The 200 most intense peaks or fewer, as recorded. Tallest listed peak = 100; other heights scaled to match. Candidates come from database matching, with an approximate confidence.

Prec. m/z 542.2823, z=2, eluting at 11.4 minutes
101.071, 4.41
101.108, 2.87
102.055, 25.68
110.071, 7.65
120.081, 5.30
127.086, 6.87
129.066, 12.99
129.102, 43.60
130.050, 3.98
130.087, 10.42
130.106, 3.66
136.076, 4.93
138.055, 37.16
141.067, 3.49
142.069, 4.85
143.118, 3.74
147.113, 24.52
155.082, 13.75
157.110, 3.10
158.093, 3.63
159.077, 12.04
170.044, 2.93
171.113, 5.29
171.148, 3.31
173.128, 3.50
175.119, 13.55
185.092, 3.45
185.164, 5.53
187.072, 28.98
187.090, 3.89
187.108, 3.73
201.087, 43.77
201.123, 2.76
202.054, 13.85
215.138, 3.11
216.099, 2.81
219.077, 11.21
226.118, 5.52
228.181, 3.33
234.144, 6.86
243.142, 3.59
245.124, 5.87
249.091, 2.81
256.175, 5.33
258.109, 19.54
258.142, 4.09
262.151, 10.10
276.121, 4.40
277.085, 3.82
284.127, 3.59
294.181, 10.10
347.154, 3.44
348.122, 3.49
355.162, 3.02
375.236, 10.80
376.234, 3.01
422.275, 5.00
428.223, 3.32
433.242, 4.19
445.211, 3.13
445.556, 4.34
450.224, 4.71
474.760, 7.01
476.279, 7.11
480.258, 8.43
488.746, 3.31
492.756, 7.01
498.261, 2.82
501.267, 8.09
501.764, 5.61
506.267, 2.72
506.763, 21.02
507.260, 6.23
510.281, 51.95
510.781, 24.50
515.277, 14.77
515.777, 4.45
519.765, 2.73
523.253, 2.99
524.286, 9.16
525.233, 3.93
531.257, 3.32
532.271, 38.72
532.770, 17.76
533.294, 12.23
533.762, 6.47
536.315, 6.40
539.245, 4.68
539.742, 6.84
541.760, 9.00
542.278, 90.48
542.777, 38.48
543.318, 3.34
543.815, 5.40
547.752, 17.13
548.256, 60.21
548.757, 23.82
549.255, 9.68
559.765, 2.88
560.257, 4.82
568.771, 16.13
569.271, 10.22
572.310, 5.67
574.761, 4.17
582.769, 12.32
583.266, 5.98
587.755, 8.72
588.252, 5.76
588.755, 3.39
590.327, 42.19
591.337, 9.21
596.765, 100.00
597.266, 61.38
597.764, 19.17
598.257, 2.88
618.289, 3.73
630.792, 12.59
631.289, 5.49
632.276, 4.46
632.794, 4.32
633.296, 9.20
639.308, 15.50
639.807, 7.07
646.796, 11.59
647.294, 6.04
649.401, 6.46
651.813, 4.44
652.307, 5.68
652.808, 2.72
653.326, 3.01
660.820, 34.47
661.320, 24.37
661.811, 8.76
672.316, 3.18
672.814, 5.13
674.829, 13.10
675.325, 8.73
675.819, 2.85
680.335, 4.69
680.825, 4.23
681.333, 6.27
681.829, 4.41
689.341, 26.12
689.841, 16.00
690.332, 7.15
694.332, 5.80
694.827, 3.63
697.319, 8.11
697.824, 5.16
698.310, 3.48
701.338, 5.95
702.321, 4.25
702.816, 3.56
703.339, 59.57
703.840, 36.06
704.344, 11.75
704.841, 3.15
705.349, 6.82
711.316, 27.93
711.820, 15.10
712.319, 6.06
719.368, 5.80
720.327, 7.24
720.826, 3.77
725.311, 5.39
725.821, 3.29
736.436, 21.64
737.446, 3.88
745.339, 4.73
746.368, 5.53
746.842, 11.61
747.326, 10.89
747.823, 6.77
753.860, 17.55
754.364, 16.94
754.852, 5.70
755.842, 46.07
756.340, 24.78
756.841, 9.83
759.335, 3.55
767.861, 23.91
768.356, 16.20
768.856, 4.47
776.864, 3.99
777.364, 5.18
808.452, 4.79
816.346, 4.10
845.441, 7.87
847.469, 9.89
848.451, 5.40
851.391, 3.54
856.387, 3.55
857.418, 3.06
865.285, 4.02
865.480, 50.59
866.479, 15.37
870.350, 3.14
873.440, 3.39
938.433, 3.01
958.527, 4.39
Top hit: AM[+15.9949]ESLNKFK - high
Elemental formula: C47H78N12O15S
Cleavages seen: 8 of 8
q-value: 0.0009
Protein match: Putative arsenical pump-driving ATPase (arsA, Q6M0V5)
Species: Methanococcus maripaludis
Precursor neutral mass: 1082.550 Da
Order taken from the database: none
Peak assignments:
- 542.278: p(2+)
- 510.281: p-CH4SO(2+)
- 865.480: y7
- 129.102: y1-H2O
- 542.777: p(2+) iso1
- 102.055: imm E
- 147.113: y1
- 510.781: p-CH4SO(2+) iso1
- 736.436: y6
- 506.763: y8(2+)
- 866.479: y7 iso1
- 155.082: b2-CH4SO
- 219.077: b2
- 130.087: y1-NH3
- 294.181: y2
- 847.469: y7-H2O
- 474.760: y8-CH4SO(2+)
- 533.762: p-NH3(2+)
- 649.401: y5
- 536.315: y4
- 507.260: y8(2+) iso1
- 848.451: y7-NH3
- 120.081: imm F
- 422.275: y3
- 433.242: y7(2+)
- 737.446: y6 iso1
- 130.106: y1-H2O iso1
- 284.127: b3-CH4SO
- 348.122: b3
- 101.108: imm K

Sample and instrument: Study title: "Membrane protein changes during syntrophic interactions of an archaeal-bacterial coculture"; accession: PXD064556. The study covers Nitratidesulfovibrio vulgaris str. Hildenborough and Methanococcus maripaludis S2. Sample details: treatment: monoculture; material: whole cells; medium: CCMA medium, anaerobic, 37 °C; time: stationary phase. The digestion used trypsin. Data were collected with HCD fragmentation on Orbitrap Exploris 480.